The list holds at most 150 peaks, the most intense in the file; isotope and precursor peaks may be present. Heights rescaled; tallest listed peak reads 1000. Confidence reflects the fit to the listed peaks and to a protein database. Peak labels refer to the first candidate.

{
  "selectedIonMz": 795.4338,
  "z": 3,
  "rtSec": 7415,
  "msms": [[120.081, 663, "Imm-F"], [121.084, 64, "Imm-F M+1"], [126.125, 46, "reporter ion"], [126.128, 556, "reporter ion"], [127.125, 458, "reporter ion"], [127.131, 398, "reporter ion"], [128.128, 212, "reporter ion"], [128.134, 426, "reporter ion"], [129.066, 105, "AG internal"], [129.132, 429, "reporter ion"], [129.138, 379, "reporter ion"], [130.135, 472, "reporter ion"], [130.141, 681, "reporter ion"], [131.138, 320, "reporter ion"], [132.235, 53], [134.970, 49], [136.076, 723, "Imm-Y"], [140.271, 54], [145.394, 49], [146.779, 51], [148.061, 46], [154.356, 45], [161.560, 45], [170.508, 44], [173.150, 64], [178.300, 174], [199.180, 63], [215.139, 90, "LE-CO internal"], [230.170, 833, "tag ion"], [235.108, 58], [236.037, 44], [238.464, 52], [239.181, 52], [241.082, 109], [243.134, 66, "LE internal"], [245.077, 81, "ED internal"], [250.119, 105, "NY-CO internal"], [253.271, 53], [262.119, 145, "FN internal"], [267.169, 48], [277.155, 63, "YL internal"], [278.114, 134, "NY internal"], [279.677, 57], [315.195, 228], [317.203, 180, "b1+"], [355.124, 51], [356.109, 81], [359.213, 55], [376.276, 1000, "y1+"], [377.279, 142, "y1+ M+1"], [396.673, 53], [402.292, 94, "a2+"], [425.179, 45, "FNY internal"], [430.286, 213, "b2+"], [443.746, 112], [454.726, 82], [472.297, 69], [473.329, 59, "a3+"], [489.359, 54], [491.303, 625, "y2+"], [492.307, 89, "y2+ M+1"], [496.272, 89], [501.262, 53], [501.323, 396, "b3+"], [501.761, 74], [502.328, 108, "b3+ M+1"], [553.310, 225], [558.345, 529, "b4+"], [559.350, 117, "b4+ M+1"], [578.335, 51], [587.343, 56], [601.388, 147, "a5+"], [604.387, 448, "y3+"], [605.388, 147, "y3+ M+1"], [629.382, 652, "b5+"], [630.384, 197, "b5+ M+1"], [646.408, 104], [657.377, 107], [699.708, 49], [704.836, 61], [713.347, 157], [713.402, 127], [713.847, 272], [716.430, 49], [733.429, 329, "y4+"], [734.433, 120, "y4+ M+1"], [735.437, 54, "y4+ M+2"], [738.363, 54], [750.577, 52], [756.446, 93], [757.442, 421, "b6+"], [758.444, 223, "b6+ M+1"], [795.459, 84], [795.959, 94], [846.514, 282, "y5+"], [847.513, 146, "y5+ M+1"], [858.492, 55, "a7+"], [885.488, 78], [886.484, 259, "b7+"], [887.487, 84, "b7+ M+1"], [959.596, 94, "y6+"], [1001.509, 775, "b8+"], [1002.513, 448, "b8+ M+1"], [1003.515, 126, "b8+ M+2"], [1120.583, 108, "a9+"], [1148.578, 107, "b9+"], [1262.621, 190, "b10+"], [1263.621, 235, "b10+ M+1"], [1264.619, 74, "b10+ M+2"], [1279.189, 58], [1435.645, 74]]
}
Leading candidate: [TMT6plex]-SLAGAQEDFNYLLELDK[TMT6plex] [almost certain]
Formula: C102[13C]8H172N22[15N]2O34 | Mass error: +5.0 ppm | Intensity explained: 81% | Protein match: Spectrin alpha chain, erythrocytic 1 (Spta1, P08032) | Taxon: Mus musculus | Observed mass: 2383.280 Da | Termini: one end was not made by the enzyme

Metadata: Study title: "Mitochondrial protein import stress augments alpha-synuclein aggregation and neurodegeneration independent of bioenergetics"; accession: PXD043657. The sample was taken from Mus musculus. Recorded for this sample: material: spinal cord, Triton X-100 insoluble fraction; extract: 0.5% Triton X-100 insoluble fraction. Proteolysis: trypsin. Mass spectrometer: Orbitrap Fusion Lumos.